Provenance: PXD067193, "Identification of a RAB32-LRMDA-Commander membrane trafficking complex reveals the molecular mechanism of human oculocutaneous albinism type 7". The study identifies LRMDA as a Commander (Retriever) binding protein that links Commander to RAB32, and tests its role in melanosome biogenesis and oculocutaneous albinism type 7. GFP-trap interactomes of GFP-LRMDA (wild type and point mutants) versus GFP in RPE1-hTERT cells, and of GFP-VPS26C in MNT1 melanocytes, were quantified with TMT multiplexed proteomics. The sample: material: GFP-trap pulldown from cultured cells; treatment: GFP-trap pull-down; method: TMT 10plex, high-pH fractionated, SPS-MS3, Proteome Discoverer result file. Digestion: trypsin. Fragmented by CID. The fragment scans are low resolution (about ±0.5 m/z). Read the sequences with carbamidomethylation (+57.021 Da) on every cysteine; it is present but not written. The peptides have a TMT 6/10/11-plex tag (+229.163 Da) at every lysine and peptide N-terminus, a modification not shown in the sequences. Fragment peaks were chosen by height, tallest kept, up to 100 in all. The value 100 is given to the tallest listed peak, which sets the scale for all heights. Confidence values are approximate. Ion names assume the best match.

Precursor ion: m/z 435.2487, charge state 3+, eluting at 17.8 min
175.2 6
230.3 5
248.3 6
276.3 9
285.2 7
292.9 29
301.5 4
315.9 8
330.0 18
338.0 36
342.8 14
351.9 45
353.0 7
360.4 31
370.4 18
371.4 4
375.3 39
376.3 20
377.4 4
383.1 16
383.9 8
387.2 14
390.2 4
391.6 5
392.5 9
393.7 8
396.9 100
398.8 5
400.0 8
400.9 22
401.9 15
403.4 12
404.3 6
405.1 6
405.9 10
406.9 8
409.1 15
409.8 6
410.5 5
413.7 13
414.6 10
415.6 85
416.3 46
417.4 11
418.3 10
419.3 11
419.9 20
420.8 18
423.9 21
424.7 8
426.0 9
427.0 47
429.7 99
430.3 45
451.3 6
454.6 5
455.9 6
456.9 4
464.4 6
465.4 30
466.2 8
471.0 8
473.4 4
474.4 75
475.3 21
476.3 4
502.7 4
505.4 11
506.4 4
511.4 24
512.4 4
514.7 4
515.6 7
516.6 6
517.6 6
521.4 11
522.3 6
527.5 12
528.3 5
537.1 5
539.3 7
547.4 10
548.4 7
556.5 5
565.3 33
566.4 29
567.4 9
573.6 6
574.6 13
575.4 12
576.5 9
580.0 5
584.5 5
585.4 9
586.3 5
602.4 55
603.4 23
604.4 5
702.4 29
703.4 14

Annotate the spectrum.
y1: 175.2
y2: 276.3
b4++: 351.9
y6++: 370.4
y3: 375.3
b5++: 415.6
b2: 464.4
b6++: 465.4
y4: 474.4
y4 M+1: 475.3
b3 or b8++: 565.3
y5: 602.4
y5 M+1: 603.4
b4: 702.4
b4 M+1: 703.4

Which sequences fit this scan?
#1 AYTHQVVTR 99%